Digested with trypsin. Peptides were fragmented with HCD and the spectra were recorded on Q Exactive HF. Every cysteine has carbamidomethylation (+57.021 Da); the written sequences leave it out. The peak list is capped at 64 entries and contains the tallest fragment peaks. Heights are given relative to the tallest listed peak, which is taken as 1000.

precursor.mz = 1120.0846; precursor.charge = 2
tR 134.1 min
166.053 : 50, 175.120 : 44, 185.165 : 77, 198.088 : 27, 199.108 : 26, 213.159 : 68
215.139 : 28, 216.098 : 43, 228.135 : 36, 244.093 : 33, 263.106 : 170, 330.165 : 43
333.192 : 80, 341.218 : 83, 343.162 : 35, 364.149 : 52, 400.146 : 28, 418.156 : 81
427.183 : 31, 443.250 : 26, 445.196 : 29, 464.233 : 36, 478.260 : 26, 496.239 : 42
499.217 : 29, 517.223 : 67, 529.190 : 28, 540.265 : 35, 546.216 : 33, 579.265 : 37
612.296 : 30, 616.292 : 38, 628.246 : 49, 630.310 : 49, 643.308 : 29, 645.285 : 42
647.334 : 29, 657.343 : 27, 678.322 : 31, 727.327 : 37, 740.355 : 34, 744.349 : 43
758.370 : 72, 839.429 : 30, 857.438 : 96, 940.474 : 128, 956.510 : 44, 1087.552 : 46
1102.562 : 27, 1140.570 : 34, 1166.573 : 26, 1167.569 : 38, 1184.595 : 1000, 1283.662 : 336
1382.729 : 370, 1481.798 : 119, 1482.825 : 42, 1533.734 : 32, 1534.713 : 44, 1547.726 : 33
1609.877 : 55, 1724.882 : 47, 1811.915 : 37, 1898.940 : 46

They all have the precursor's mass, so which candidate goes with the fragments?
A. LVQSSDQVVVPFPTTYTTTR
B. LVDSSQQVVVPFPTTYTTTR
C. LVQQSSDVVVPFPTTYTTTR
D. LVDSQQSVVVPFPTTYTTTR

Option A. Matching b and y ions: 18 for A, 14 for B, 14 for C and 12 for D.

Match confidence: 99%
Fragment matches:
- y1, 175.120
- y4, 478.260
- y8, 940.474
- y9, 1087.552
- y10, 1184.595
- y11, 1283.662
- y12, 1382.729
- y13, 1481.798
- y14, 1609.877
- y15, 1724.882
- y16, 1811.915
- y17, 1898.940
- b2, 213.159
- b3, 341.218
- b6, 630.310
- b7, 758.370
- b8, 857.438
- b9, 956.510
- y10-H2O, 1166.573
- y10-NH3, 1167.569
- b6-H2O, 612.296
- b7-H2O, 740.355
- b8-H2O, 839.429
- a2, 185.165
- internal-QS-H2O, 198.088
- internal-PT, 199.108
- internal-QS, 216.098
- internal-VQ, 228.135
- internal-DQ, 244.093
- internal-DQV, 343.162
- internal-QSSD, 418.156